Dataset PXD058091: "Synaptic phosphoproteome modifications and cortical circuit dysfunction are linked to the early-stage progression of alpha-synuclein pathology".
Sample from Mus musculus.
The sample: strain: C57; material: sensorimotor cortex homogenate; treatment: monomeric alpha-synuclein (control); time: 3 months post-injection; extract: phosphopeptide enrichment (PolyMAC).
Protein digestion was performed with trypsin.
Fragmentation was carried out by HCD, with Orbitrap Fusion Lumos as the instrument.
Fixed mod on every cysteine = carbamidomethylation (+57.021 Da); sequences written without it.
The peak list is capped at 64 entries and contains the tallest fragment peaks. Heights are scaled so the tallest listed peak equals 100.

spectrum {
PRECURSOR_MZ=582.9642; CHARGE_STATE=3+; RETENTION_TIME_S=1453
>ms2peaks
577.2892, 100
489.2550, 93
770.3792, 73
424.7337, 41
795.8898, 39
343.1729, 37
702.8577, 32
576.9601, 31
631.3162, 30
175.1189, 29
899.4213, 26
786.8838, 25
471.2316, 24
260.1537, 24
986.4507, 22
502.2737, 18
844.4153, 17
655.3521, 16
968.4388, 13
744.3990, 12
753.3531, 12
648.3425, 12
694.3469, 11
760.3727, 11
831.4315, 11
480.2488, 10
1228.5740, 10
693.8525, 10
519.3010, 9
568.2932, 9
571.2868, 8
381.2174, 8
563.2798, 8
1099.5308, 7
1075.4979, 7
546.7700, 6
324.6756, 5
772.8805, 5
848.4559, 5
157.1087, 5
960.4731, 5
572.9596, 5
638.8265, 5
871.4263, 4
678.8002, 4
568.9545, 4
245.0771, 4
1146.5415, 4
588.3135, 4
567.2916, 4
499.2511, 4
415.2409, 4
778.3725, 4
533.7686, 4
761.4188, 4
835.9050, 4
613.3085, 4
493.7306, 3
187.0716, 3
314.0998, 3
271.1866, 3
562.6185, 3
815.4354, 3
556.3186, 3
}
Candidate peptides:
* RADQLADESLESTRR | 99%
Elemental formula: C69H119N25O28 | Calculated monoisotopic mass: 1745.8656 Da | Matched intensity: 90% | Bond coverage: 11 of 14 | Source protein: Synaptosomal-associated protein 25 (Snap25, P60879) | Position in protein: 17-31 | Protein's organism: Mus musculus | Observed mass: 1745.871 Da
Assignments: y1 (175.12), y4 (519.30), y4(2+) (260.15), y5 (648.34), y5(2+) (324.68), y6(2+) (381.22), y7 (848.46), y7(2+) (424.73), y8(2+) (489.26), y9(2+) (546.77), y11(2+) (638.83), y12(2+) (702.86), y13(2+) (760.37), y14(2+) (795.89), b3 (343.17), b4 (471.23), b6 (655.35), b7 (770.38), b8 (899.42), b9 (986.45), b9(2+) (493.73), b10 (1099.53), b11 (1228.57), b14(2+) (786.88), y1-18 (157.11), y3-17 (415.24), y4-17 (502.27), y5-17 (631.32), y6-17 (744.40), y7-17 (831.43), y8-17 (960.47), y8-18(2+) (480.25), y9-17 (1075.50), y10-17 (1146.54), y12-18(2+) (693.85), y12-17(2+) (694.35), b5-17 (567.29), b7-17 (753.35), b9-18 (968.44), b14-17(2+) (778.37), a8 (871.43), prec-18(3+) (576.96), prec-17(3+) (577.29), int AD (187.07), int DE (245.08)